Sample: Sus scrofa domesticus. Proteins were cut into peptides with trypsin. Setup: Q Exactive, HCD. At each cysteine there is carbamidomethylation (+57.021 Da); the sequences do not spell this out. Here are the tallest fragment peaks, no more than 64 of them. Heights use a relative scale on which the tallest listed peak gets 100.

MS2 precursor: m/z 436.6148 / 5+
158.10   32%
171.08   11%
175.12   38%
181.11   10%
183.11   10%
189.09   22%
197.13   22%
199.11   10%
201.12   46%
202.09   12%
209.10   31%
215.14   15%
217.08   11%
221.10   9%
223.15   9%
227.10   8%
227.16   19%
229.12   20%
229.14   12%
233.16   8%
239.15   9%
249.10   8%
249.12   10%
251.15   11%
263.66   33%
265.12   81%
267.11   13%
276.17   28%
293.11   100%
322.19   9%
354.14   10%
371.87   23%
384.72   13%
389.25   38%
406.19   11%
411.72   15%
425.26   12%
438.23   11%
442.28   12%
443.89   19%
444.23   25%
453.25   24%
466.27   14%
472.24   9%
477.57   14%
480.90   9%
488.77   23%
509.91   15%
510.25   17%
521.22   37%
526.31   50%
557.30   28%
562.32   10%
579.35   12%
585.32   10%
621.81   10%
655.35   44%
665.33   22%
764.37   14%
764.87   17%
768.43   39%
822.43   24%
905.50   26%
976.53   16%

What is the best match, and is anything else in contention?
YEIDLDTSEHAHLEHITR, near certain, 99%

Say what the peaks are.
171.08 -> int TS-H2O; 175.12 -> y1; 181.11 -> int HA-CO; 189.09 -> int TS; 201.12 -> int ID-CO; 209.10 -> int HA; 217.08 -> int DT; 223.15 -> int HL-CO; 229.12 -> int ID; 249.10 -> int EH-H2O; 251.15 -> int HL; 263.66 -> y4++; 265.12 -> a2; 267.11 -> int EH; 276.17 -> y2; 293.11 -> b2; 322.19 -> int AHL; 354.14 -> int SEH; 371.87 -> y9+++; 384.72 -> y6++; 389.25 -> y3; 406.19 -> b3; 443.89 -> y11+++; 444.23 -> y11+++ isotope; 453.25 -> y7++; 477.57 -> y12+++; 488.77 -> y8++; 521.22 -> b4; 526.31 -> y4; 557.30 -> y9++; 621.81 -> y10++; 655.35 -> y5; 665.33 -> y11++; 764.37 -> y13-H2O++; 764.87 -> y13-H2O++ isotope; 768.43 -> y6; 905.50 -> y7; 976.53 -> y8